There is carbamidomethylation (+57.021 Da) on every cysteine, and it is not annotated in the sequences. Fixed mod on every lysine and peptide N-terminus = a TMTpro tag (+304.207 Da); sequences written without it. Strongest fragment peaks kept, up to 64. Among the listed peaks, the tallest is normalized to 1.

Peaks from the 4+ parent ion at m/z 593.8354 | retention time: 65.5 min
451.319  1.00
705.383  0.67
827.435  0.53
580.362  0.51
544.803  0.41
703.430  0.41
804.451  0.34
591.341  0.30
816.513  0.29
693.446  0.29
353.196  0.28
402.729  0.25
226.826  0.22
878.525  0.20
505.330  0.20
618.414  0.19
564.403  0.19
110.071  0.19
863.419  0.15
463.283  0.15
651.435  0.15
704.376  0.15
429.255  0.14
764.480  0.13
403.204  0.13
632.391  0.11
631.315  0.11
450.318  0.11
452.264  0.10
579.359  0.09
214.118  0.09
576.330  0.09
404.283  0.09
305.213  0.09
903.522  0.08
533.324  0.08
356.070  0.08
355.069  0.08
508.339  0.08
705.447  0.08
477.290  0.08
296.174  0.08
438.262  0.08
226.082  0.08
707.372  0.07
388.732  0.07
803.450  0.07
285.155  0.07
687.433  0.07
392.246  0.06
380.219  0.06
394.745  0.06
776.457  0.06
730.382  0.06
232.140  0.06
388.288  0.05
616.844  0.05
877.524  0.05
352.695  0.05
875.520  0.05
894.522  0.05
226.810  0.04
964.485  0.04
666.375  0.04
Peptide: VTLSTSATANVENESLK
Estimated confidence: 99%
Other contenders: none close
PTMs: only the fixed ones
Elemental formula: C89[13C]14H176N22[15N]4O36
Mass error: +1.4 ppm
Source protein: Chalcone isomerase domain-containing protein (Bd1761, Q6MM80)
Location: 53-69
Species: Bdellovibrio bacteriovorus
Observed mass: 2371.312 Da
Residues the ladder does not order: T5-E12, N13-E14
Peak assignments:
451.319  1.00 [y1]
705.383  0.67 [none]
827.435  0.53 [none]
580.362  0.51 [none]
544.803  0.41 [none]
703.430  0.41 [none]
804.451  0.34 [none]
591.341  0.30 [none]
816.513  0.29 [none]
693.446  0.29 [none]
353.196  0.28 [none]
402.729  0.25 [none]
226.826  0.22 [none]
878.525  0.20 [none]
505.330  0.20 [b2]
618.414  0.19 [b3]
564.403  0.19 [y2]
110.071  0.19 [none]
863.419  0.15 [none]
463.283  0.15 [none]
651.435  0.15 [y3]
704.376  0.15 [none]
429.255  0.14 [none]
764.480  0.13 [none]
403.204  0.13 [none]
632.391  0.11 [none]
631.315  0.11 [none]
450.318  0.11 [none]
452.264  0.10 [none]
579.359  0.09 [none]
214.118  0.09 [none]
576.330  0.09 [none]
404.283  0.09 [b1]
305.213  0.09 [intact tag]
903.522  0.08 [none]
533.324  0.08 [none]
356.070  0.08 [none]
355.069  0.08 [none]
508.339  0.08 [none]
705.447  0.08 [b4]
477.290  0.08 [none]
296.174  0.08 [none]
438.262  0.08 [none]
226.082  0.08 [none]
707.372  0.07 [none]
388.732  0.07 [none]
803.450  0.07 [none]
285.155  0.07 [int ANV]
687.433  0.07 [b4-H2O]
392.246  0.06 [none]
380.219  0.06 [none]
394.745  0.06 [none]
776.457  0.06 [none]
730.382  0.06 [none]
232.140  0.06 [none]
388.288  0.05 [none]
616.844  0.05 [none]
877.524  0.05 [none]
352.695  0.05 [none]
875.520  0.05 [b6-H2O]
894.522  0.05 [y5]
226.810  0.04 [none]
964.485  0.04 [none]
666.375  0.04 [none]
Looks chimeric with: SAQNVVNALEK (3+), giving b2 463.283, y2 580.362, b3 591.341, y3 693.446, b4 705.383, y4 764.480, b5 804.451, y5 878.525, b6 903.522

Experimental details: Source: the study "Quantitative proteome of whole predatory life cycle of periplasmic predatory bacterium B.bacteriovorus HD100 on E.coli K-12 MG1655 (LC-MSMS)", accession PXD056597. Species of origin: Bdellovibrio bacteriovorus HD100. Conditions of this sample: strain: HD100 and K-12 MG1655; material: cell pellet; genotype: wild type; medium: Ca/HEPES buffer. Protease for the digest: trypsin. The measurements were made on Orbitrap Fusion Lumos.